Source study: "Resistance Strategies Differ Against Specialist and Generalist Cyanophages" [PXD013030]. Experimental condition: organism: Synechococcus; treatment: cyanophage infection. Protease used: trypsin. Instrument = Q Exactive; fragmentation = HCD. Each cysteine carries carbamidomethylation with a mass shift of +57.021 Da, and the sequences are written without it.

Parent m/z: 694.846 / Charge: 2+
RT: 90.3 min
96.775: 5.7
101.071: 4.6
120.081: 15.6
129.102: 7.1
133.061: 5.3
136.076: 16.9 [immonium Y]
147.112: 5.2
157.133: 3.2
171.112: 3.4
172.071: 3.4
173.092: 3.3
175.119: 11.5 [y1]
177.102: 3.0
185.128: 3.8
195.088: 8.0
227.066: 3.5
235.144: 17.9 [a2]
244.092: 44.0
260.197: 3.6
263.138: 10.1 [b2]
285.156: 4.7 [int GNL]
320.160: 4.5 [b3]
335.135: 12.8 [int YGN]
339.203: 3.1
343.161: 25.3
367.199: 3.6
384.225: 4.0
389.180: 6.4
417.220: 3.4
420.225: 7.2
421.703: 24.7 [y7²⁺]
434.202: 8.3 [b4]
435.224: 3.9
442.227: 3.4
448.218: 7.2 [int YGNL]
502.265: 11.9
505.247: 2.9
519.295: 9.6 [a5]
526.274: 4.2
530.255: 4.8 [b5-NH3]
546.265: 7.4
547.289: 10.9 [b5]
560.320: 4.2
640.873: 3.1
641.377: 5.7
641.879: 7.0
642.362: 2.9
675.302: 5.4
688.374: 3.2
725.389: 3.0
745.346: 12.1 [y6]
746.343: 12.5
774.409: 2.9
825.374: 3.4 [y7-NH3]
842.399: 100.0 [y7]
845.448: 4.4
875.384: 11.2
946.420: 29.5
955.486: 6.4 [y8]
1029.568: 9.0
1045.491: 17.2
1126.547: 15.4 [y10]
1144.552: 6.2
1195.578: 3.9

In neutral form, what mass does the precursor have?
Taking the proton mass 1.00728 off the m/z and then multiplying by 2 gives 1387.677 Da.

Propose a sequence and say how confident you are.
VYGNLPPTENER
Match probability: 99%